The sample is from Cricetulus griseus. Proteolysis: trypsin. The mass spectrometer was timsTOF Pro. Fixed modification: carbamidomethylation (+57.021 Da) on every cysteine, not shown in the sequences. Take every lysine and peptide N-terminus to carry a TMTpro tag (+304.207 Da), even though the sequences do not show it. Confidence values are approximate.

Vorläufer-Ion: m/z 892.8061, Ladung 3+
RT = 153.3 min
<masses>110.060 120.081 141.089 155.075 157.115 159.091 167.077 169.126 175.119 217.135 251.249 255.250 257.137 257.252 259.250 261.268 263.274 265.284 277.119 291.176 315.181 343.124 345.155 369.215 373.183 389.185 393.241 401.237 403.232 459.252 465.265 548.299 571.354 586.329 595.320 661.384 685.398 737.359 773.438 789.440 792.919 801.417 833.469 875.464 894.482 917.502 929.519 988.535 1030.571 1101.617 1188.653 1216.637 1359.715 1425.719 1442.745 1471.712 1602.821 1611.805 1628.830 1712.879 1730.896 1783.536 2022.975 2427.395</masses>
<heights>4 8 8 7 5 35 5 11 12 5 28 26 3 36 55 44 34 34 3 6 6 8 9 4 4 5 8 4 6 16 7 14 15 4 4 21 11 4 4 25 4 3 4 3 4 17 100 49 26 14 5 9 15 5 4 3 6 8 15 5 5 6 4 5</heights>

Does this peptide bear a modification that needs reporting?
None.

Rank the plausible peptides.
NELQQALSNGTWTPFNPVTVR, 0.99

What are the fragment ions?
120.081: imm F, 159.091: imm W, 175.119: y1, 345.155: int GTW, 465.265: y8²⁺, 548.299: b2, 571.354: y5, 661.384: b3, 685.398: y6, 789.440: b4, 917.502: b5, 929.519: y8, 988.535: b6, 1030.571: y9, 1101.617: b7, 1188.653: b8, 1216.637: y10, 1359.715: b10, 1442.745: b11-H2O, 1628.830: b12-H2O

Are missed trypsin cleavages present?
Zero missed sites.

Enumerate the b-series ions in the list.
b2, b3, b4, b5, b6, b7, b8 and b10.

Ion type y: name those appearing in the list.
y1, y5, y6, y8, y9 and y10.